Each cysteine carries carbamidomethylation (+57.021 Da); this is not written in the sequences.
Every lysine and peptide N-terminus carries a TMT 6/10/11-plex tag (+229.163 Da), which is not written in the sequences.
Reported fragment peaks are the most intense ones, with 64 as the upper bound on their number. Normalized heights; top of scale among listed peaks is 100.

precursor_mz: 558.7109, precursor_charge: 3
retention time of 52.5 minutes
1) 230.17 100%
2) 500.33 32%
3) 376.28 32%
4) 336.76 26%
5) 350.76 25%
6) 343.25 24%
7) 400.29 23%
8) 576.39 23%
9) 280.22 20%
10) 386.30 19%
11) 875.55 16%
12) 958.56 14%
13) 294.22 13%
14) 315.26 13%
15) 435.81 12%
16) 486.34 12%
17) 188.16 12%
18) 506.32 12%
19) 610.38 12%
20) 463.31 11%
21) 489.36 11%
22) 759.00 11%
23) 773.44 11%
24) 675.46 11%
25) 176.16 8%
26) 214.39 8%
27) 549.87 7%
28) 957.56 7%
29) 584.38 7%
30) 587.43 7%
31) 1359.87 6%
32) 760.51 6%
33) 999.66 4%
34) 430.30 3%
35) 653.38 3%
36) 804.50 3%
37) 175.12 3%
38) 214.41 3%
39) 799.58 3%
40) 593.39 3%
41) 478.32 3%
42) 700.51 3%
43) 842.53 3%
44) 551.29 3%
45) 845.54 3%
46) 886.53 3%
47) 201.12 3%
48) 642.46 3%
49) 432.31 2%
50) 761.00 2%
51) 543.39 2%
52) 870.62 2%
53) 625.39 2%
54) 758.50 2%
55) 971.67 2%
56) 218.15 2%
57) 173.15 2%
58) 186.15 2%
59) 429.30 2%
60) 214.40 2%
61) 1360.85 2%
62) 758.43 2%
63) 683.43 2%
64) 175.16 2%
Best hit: KLVAEVSLK - 99%
Modifications: only the fixed ones | Formula: C69[13C]12H143N14[15N]3O19 | Matched intensity: 54% | Cleavages seen: 8 of 8 | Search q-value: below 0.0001 | Protein: Protein-glutamine gamma-glutamyltransferase 2 (Tgm2, P21981) | Protein positions: 601-609 | Protein's organism: Mus musculus | Stretches of unproven order: none
Explained peaks: 230.17 -> cleaved tag | 294.22 -> b1^2 | 350.76 -> b2^2 | 376.28 -> y1 | 400.29 -> b3^2 | 435.81 -> b4^2 | 489.36 -> y2 | 500.33 -> b5^2 | 549.87 -> b6^2 | 576.39 -> y3 | 584.38 -> b7-H2O^2 | 587.43 -> b1 | 593.39 -> b7^2 | 675.46 -> y4 | 700.51 -> b2 | 799.58 -> b3 | 804.50 -> y5 | 870.62 -> b4 | 875.55 -> y6 | 971.67 -> a5 | 999.66 -> b5

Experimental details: The sample comes from Mus musculus. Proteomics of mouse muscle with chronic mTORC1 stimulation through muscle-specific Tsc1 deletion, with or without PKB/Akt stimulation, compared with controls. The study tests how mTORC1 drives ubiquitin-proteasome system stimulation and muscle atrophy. Sample conditions: material: skeletal muscle. Protease for the digest: trypsin. Instrument | Q Exactive HF.